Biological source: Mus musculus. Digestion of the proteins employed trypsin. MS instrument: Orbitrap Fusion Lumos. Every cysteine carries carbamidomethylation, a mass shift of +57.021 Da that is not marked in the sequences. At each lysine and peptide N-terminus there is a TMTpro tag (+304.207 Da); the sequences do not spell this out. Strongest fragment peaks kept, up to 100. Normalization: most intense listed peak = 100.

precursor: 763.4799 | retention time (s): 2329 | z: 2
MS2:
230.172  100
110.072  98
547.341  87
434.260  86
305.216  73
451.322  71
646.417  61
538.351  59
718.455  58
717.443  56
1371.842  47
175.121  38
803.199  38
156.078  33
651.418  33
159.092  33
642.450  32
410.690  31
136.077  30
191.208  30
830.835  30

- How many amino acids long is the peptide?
  9 residues.

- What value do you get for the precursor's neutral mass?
  (m/z − 1.00728) × 2 = 1524.945 Da.

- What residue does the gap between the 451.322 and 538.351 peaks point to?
  It works out to 87.029, which fits serine (S) (residue mass 87.032).

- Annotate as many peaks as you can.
  547.341: b2+ | 434.260: b1+ | 305.216: intact tag | 451.322: y1+ | 646.417: b3+ | 538.351: y2+ | 717.443: b4+

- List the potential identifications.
  ELVAASLSK
How sure: 99%

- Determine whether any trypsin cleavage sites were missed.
  Missed sites: 0.

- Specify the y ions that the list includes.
  y1 and y2.